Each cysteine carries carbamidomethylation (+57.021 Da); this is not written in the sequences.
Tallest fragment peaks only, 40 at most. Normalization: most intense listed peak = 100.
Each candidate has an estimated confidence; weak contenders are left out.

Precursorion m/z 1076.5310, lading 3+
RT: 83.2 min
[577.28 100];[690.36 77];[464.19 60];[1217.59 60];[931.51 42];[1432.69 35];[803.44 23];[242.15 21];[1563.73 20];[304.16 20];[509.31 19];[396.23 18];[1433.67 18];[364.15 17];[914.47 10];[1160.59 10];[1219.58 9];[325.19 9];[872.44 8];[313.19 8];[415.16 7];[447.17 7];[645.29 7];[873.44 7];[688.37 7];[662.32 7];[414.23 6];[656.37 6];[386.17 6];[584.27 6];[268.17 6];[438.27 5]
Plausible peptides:
1) GLAATISEFINAAEYIMSQGNDQIILCER	0.90
Modified residues: only the fixed ones | Calculated mass: 3226.5638 Da | Explained intensity: 85% | Bond coverage: 12 of 28 | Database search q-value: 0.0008 | From protein: Protein AroA(G) (aroA, P39912) | Residues whose order the peaks leave open: G1-A3, I6-I16, S18-Q19, G20-D22, E28-R29
Interpreted peaks:
- b3, 242.15
- y2, 304.16
- b4, 313.19
- int SEF, 364.15
- int NAAE, 386.17
- b5-H2O, 396.23
- b5, 414.23
- int QGND, 415.16
- y3-NH3, 447.17
- y3, 464.19
- b6-H2O, 509.31
- y4, 577.28
- y5, 690.36
- y6, 803.44
- b9-H2O, 872.44
- y7-NH3, 914.47
- y7, 931.51
- y10, 1217.59
- y12, 1432.69
- y13, 1563.73

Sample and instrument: Organism: Bacillus subtilis. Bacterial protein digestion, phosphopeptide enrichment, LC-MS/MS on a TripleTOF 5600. Experimental condition: extract: phosphopeptide enrichment. The digesting enzyme was trypsin. The instrument in this experiment was TripleTOF 5600.